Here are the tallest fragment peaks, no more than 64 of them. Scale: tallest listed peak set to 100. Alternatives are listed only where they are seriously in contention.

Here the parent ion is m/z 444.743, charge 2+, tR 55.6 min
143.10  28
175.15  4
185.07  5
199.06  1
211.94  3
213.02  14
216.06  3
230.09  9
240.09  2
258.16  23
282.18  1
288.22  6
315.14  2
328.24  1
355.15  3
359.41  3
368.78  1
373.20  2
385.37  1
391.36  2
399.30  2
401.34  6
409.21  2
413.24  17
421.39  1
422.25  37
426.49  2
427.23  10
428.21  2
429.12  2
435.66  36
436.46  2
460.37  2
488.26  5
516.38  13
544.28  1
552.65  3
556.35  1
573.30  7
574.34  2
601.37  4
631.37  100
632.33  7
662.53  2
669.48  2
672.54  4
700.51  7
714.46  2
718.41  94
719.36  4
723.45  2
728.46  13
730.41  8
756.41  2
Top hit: (cam)-ISDDIIR
Confidence: 80%
Precursor neutral mass: 887.471 Da
Identified fragments: y5 at 631.37; y6 at 718.41; parent-H2O++ at 435.66; a1 at 143.10; b2 at 258.16; y4 at 516.38; a2 at 230.09; a5 at 573.30; y5 iso1 at 632.33; y3 at 401.34; y2 at 288.22; b4 at 488.26; b5 at 601.37; y6 iso1 at 719.36; y1 at 175.15; b3-H2O at 355.15; b2-H2O at 240.09; b6 at 714.46

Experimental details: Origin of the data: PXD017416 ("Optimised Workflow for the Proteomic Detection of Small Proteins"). The sample originates from Bacillus subtilis subsp. subtilis str. 168. Conditions of this sample: strain: 168 trp+; material: cells; extract: trypsin digest; method: LTQ Orbitrap Elite, CID. Proteolytic enzyme: trypsin. Fragmentation was done with CID. Expect fragment mass errors of up to 0.5 m/z.